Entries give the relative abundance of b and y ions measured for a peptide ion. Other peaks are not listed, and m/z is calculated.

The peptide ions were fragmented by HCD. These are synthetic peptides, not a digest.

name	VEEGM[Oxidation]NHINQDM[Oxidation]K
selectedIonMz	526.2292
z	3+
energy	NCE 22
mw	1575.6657
147.113 / 1 y1
229.118 / 31 b2
294.148 / 6 y2
358.161 / 3 b3
407.163 / 1 b7^2+
451.213 / 1 y7^2+
463.705 / 1 b8^2+
508.235 / 1 y8^2+
537.234 / 1 y4
581.753 / 1 y9^2+
610.263 / 16 y10^2+
642.270 / 5 b11^2+
651.277 / 2 y5
674.785 / 100 y11^2+
739.306 / 38 y12^2+
764.361 / 1 y6
813.320 / 1 b7

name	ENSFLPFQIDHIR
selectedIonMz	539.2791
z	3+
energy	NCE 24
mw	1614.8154
175.119 / 1 y1
213.135 / 1 y3^2+
244.093 / 3 b2
270.648 / 1 y4^2+
288.203 / 1 y2
327.190 / 1 y5^2+
331.125 / 1 b3
391.219 / 1 y6^2+
425.262 / 2 y3
464.754 / 4 y7^2+
478.193 / 1 b4
513.280 / 100 y8^2+
540.289 / 3 y4
569.822 / 32 y9^2+
591.277 / 1 b5
643.356 / 6 y10^2+
653.373 / 3 y5
686.872 / 9 y11^2+
688.330 / 1 b6
743.894 / 1 y12^2+
781.432 / 3 y6
835.398 / 1 b7
928.500 / 1 y7
963.457 / 1 b8
1025.553 / 4 y8
1138.637 / 1 y9

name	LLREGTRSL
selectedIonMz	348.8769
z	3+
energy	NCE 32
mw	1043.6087
132.102 / 5 y1
219.134 / 5 y2
375.235 / 2 y3
409.728 / 95 y7^2+
457.264 / 11 b8^2+
466.270 / 100 y8^2+
476.283 / 2 y4
533.304 / 10 y5
662.347 / 14 y6

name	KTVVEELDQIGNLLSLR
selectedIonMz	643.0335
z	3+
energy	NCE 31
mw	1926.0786
175.119 / 8 y1
329.218 / 4 b3
375.235 / 19 y3
400.232 / 4 b7^2+
428.287 / 9 b4
457.745 / 8 b8^2+
488.319 / 33 y4
521.774 / 4 b9^2+
557.329 / 11 b5
601.403 / 8 y5
686.372 / 15 b6
715.446 / 18 y6
720.391 / 11 b13^2+
772.468 / 100 y7
799.456 / 9 b7
885.552 / 22 y8
914.483 / 15 b8
1042.542 / 49 b9

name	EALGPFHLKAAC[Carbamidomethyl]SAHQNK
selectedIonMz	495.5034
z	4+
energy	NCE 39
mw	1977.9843
131.081 / 9 y2^2+
147.113 / 88 y1
201.087 / 71 b2
261.156 / 83 y2
263.640 / 15 y4^2+
342.675 / 10 y6^2+
372.186 / 64 y10^3+
389.214 / 52 y3
422.690 / 30 y7^2+
432.557 / 11 b12^3+
455.567 / 39 y12^3+
458.209 / 17 y8^2+
493.727 / 32 y9^2+
504.589 / 27 y13^3+
526.273 / 100 y4
530.933 / 10 b15^3+
536.940 / 26 y14^3+
555.947 / 62 y15^3+
557.775 / 44 y10^2+
597.310 / 45 y5
614.317 / 50 y11^2+
615.314 / 17 b6
648.332 / 11 b12^2+
682.846 / 69 y12^2+
684.342 / 95 y6
756.380 / 36 y13^2+
804.907 / 10 y14^2+
833.418 / 14 y15^2+
844.373 / 58 y7
915.410 / 45 y8
986.447 / 81 y9
1114.542 / 49 y10
1227.626 / 17 y11

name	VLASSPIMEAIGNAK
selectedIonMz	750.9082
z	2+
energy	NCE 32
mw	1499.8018
147.113 / 16 y1
213.160 / 89 b2
218.150 / 8 y2
284.197 / 31 b3
371.229 / 7 b4
389.214 / 21 y4
458.261 / 7 b5
502.298 / 18 y5
522.281 / 24 y10^2+
565.797 / 10 y11^2+
573.336 / 21 y6
702.378 / 17 y7
833.419 / 29 y8
946.503 / 13 y9
1043.555 / 100 y10
1130.587 / 29 y11
1217.620 / 38 y12
1288.657 / 50 y13